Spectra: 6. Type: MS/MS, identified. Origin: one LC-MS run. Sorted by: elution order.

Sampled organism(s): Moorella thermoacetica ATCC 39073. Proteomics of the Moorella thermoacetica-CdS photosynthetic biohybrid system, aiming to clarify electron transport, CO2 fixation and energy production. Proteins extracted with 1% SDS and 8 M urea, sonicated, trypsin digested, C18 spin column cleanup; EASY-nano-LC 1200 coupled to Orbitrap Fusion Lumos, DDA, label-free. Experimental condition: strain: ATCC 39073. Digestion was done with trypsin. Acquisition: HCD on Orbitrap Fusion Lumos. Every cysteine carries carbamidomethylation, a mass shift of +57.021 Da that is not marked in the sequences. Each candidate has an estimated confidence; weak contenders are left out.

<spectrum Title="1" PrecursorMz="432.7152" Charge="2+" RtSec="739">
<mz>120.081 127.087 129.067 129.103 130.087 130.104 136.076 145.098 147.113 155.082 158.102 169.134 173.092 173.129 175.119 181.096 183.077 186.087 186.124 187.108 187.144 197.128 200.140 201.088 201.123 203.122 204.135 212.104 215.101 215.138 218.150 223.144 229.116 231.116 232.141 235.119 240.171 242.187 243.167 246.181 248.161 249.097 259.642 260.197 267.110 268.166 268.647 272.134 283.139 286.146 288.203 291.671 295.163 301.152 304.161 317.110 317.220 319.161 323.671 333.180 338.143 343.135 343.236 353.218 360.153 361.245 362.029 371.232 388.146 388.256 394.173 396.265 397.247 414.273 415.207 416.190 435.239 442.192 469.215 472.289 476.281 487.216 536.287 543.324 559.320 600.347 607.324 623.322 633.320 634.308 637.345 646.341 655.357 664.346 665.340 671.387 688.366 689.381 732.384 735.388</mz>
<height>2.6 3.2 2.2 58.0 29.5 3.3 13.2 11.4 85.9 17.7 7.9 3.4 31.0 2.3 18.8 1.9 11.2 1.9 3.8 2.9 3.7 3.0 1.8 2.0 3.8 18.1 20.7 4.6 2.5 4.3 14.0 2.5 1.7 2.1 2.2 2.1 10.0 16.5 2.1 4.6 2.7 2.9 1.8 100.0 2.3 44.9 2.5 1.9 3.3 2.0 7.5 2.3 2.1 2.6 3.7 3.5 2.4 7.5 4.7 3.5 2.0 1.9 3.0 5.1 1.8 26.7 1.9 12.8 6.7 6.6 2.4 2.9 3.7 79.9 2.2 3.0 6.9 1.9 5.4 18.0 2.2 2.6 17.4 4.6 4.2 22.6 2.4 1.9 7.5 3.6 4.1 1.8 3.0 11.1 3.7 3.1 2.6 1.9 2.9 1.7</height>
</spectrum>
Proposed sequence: EAGATM[+15.9949]LR [highly likely]
Assignments:
- a2, 173.092
- y6-CH4SO, 600.347
- y1, 175.119
- y4-CH4SO, 472.289
- y4, 536.287
- b2-H2O, 183.077
- y6, 664.346
- y2, 288.203
- y3, 435.239
- y6-H2O++, 323.671
- y5-CH4SO, 543.324
- y7-CH4SO, 671.387
- y4++, 268.647
- y5, 607.324
- y5-H2O++, 295.163
- b2, 201.088
- y4-H2O++, 259.642
- y6-H2O, 646.341
- y7, 735.388

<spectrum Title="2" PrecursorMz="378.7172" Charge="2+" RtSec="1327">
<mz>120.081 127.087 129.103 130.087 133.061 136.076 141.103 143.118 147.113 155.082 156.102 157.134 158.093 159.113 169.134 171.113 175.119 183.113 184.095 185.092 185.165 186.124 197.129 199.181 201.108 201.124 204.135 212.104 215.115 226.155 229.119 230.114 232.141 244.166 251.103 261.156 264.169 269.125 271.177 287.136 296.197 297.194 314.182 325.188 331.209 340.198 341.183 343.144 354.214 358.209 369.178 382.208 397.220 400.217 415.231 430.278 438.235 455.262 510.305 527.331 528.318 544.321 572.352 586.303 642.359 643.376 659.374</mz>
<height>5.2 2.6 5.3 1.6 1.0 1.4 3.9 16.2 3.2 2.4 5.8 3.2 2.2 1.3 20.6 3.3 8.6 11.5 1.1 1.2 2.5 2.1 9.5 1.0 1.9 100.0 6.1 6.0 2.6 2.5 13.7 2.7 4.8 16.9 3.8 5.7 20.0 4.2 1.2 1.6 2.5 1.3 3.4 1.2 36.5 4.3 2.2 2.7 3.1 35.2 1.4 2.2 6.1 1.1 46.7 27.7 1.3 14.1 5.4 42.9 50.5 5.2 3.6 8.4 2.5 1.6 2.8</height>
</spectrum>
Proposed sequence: DIIGPGGK [almost certain]
Assignments:
- a2, 201.124
- y6, 528.318
- y5, 415.231
- y4, 358.209
- int(IG-CO), 143.118
- b2, 229.119
- y2, 204.135
- int(GPG), 212.104
- y3, 261.156
- y1-H2O, 129.103
- y4-H2O, 340.198
- int(GPGG), 269.125
- int(IG), 171.113
- y1, 147.113
- int(GP-CO), 127.087
- int(GP), 155.082
- y4-NH3, 341.183
- y2-H2O, 186.124
- y1-NH3, 130.087
- int(IGPG), 325.188
Likely interfering peptide: LDPVVGR, charge 2, m/z 378.22; its peaks: y1 175.119, y2 232.141, y3 331.209, y4 430.278, y5 527.331, y6 642.359

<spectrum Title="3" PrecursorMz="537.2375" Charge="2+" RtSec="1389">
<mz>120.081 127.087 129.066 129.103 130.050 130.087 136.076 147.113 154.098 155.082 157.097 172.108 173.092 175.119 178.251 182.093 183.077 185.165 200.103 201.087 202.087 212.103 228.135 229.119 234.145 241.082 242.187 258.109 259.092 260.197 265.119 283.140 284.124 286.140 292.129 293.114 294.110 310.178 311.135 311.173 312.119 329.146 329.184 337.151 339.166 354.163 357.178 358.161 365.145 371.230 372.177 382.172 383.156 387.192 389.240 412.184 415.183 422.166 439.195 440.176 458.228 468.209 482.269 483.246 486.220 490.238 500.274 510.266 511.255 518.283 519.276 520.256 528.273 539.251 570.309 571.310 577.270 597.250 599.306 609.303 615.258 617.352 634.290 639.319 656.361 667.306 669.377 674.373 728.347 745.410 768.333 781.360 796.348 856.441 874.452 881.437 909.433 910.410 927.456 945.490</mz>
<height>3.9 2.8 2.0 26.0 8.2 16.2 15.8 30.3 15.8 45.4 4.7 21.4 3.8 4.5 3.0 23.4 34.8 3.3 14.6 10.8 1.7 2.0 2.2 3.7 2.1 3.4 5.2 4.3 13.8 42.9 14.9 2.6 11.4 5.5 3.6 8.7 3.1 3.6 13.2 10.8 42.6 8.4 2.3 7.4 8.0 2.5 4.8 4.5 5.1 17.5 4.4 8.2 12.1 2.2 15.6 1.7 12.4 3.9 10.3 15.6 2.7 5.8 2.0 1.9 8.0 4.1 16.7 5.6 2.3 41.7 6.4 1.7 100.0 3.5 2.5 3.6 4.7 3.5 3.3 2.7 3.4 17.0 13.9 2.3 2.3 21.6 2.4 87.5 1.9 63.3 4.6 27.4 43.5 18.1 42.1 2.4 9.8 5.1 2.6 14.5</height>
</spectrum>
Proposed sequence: YEFGSGGSNR [highly likely]
Assignments:
- y8, 781.360
- imm. Y, 136.076
- a2, 265.119
- y7, 634.290
- b2, 293.114
- y9, 910.410
- y6, 577.270
- y1, 175.119
- y5, 490.238
- imm. F, 120.081
- a3, 412.184
Likely interfering peptide: QAEAGVEELK, charge 2, m/z 537.28; its peaks: y1 147.113, b2 200.103, y2 260.197, b3 329.146, y3 389.240, y4 518.283, y5 617.352, y6 674.373, y7 745.410, y8 874.452, y9 945.490

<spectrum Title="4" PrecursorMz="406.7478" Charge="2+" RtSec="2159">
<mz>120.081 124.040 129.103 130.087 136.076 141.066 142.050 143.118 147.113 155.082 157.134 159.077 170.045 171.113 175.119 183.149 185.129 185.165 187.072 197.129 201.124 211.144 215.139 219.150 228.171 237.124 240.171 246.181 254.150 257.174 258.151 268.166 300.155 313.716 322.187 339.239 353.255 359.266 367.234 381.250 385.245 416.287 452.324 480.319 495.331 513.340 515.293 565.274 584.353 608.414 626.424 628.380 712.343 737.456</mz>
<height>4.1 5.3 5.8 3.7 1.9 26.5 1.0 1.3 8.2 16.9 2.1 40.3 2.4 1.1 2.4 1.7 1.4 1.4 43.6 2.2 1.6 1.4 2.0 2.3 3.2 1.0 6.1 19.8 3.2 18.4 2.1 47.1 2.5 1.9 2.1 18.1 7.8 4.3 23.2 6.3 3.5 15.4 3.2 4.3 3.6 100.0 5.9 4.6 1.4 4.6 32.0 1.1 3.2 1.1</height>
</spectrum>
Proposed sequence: GELPGIVK [almost certain]
Assignments:
- y5, 513.340
- int(LPG), 268.166
- b2, 187.072
- a2, 159.077
- y6, 626.424
- int(PGIV), 367.234
- y2, 246.181
- y5++, 257.174
- int(PG), 155.082
- y4, 416.287
- y1, 147.113
- int(LPGI), 381.250
- y1-H2O, 129.103
- y3, 359.266
- y1-NH3, 130.087
- y2-H2O, 228.171
- b3, 300.155
- y6++, 313.716
- int(LP-CO), 183.149
- int(LP), 211.144
- int(GI-CO), 143.118
- y7-H2O, 737.456
- int(GI), 171.113

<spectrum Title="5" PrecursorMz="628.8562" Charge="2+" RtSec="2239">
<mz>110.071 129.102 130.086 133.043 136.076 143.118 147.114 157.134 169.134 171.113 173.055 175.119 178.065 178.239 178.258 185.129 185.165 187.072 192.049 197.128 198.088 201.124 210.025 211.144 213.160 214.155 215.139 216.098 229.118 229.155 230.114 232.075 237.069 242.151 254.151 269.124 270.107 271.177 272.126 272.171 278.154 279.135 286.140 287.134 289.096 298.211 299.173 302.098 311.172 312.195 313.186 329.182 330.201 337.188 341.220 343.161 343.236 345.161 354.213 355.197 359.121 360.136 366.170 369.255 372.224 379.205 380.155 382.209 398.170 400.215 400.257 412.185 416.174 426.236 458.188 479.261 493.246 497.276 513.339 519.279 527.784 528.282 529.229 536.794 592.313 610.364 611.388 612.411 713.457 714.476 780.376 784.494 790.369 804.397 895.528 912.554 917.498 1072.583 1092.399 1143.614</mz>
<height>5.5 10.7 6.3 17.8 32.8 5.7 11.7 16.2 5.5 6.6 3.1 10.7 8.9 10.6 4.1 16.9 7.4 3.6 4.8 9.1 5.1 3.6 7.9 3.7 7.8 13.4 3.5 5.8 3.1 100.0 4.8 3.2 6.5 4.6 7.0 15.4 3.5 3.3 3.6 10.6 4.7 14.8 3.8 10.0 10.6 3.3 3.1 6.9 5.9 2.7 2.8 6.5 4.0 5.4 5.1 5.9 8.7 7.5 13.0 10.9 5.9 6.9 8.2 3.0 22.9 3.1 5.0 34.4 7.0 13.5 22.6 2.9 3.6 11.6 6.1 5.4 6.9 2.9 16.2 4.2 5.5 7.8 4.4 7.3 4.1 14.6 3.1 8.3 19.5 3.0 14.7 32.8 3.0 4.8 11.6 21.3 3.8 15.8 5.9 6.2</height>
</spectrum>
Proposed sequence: LACQATVIGPVK [almost certain]
Assignments:
- y2-NH3, 229.155
- y8, 784.494
- y4, 400.257
- y9, 912.554
- y7, 713.457
- imm. C(cam), 133.043
- b2, 185.129
- a2, 157.134
- y5, 513.339
- y10, 1072.583
- y1, 147.114
- y9-NH3, 895.528
- y1-H2O, 129.102
- y3, 343.236
- y6, 612.411
- y10-NH3++, 528.282
- b3, 345.161
- y10++, 536.794
- int(GPV), 254.151
- int(ACQ), 360.136
- y1-NH3, 130.086
- y11, 1143.614
- y10-H2O++, 527.784

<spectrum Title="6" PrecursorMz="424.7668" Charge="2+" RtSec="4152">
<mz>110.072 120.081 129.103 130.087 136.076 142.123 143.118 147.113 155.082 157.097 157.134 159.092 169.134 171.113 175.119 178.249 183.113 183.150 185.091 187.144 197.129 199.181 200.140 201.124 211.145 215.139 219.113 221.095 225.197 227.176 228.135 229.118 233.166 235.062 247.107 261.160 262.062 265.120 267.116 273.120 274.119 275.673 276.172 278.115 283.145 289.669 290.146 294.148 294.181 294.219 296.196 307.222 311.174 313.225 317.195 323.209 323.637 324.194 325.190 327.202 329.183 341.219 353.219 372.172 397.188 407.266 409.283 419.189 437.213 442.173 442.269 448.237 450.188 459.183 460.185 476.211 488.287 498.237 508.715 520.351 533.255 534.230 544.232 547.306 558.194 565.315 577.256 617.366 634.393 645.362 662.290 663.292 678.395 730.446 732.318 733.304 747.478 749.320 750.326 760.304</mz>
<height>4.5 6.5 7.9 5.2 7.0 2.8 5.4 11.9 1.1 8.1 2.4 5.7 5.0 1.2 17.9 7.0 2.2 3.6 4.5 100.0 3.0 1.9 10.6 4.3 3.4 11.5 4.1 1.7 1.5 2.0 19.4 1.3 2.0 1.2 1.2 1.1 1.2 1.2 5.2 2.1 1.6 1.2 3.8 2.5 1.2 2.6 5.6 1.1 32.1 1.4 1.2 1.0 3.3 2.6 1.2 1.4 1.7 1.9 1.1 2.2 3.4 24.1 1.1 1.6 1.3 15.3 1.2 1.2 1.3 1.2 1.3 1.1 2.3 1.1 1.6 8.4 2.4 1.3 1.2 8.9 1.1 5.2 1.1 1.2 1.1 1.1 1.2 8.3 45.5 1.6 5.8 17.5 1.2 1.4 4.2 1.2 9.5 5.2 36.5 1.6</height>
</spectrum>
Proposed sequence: TLNLLFK [almost certain]
Assignments:
- a2, 187.144
- y5, 634.393
- y2, 294.181
- int(LNL), 341.219
- int(LN), 228.135
- y3, 407.266
- y1, 147.113
- b2, 215.139
- int(LN-CO), 200.140
- y6, 747.478
- y4, 520.351
- y5-NH3, 617.366
- y1-H2O, 129.103
- imm. F, 120.081
- y1-NH3, 130.087
- y2-H2O, 276.172
- b3, 329.183
- b3-H2O, 311.174
- b2-H2O, 197.129
- int(NLLF), 488.287
- int(LL), 227.176
- int(LF-CO), 233.166
- int(LL-CO), 199.181
- y6-NH3, 730.446
- b4, 442.269
- int(LF), 261.160